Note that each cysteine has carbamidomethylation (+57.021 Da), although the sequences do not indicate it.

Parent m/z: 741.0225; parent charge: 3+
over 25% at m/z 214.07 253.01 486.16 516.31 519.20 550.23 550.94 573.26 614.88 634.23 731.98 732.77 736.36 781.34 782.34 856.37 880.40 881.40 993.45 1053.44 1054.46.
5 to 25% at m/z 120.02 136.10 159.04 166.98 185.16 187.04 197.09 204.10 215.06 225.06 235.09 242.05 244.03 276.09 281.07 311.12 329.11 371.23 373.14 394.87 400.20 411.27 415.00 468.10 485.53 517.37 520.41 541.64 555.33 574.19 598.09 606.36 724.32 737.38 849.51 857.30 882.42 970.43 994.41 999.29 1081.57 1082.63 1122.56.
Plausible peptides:
- RSIESPWNEEIVFDNETR: 0.99
Modifications: none
Chemical formula: C96H145N27O34
Calculated mass: 2220.0447 Da
Intensity explained: 46%
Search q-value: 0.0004
Protein: Actin-related protein 4 (ARP4, P80428)
Protein positions: 268-285
Observed mass: 2220.046 Da
Annotation: 781.34 y6+, 880.40 y7+, 634.23 y5+, 486.16 b4+, 881.40 y7+ M+1, 614.88 b10++, 573.26 b5+, 782.34 y6+ M+1, 856.37 b7+, 993.45 y8+, 550.23 b9++, 519.20 y4+, 994.41 y8+ M+1, 970.43 b8+, 120.02 imm. F, 857.30 b7+ M+1, 329.11 a3+, 1122.56 y9+, 574.19 b5+ M+1, 276.09 y2+, 244.03 b2+, 555.33 b5-H2O+, 159.04 imm. W

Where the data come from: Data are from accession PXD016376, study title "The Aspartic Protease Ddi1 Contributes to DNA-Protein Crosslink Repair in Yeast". Origin (species): Saccharomyces cerevisiae. The study asks whether the conserved aspartic protease Ddi1 helps repair DNA-protein crosslinks in budding yeast. Chromatin from yeast lacking WSS1 and DDI1, complemented with either wild-type DDI1 or the protease-dead ddi1-D220A and treated with hydroxyurea, was compared by SILAC proteomics. Conditions of this sample: material: chromatin fraction. Proteins were subjected to digestion with trypsin. Recorded with HCD fragmentation (instrument: Orbitrap Fusion). Fragment m/z values are accurate only to about 0.5.